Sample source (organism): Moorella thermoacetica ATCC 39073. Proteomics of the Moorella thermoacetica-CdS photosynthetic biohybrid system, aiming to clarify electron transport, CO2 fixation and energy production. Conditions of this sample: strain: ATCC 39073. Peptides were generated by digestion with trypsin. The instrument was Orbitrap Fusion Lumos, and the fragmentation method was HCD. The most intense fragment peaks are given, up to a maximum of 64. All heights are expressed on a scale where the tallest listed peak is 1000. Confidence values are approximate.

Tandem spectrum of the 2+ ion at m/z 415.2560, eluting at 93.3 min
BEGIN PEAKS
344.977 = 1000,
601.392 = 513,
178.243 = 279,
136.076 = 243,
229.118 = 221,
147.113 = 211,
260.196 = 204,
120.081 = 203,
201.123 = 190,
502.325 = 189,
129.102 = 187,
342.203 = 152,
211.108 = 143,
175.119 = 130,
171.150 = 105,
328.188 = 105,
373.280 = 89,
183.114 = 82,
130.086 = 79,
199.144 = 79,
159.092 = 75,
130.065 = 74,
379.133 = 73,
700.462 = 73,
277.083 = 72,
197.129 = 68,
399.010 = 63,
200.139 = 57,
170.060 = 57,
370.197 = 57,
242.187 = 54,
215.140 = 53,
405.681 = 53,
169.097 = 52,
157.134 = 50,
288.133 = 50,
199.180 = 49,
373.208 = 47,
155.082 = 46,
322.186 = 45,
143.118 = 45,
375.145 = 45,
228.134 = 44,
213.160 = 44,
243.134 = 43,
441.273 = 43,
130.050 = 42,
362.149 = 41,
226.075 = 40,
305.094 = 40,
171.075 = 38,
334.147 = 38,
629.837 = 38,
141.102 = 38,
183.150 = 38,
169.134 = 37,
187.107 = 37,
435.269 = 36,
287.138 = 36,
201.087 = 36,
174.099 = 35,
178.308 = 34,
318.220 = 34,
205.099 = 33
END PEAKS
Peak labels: 147.113 -> y1 | 260.196 -> y2 | 373.280 -> y3 | 502.325 -> y4 | 601.392 -> y5 | 700.462 -> y6 | 130.050 -> b1 | 229.118 -> b2 | 328.188 -> b3 | 129.102 -> y1-H2O | 130.086 -> y1-NH3 | 242.187 -> y2-H2O | 211.108 -> b2-H2O | 201.123 -> a2 | 342.203 -> internal VEL | 441.273 -> internal VVEL
Best match: (ac)-SVVELLK, 99%
Modifications: acetylation on the N-terminus | Chemical formula: C38H68N8O12 | Theoretical neutral mass: 828.4957 Da | Share of listed intensity explained: 38% | Cleavages seen: 6 of 6 | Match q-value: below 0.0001 | Neutral mass: 828.497 Da | Residues the ladder does not order: none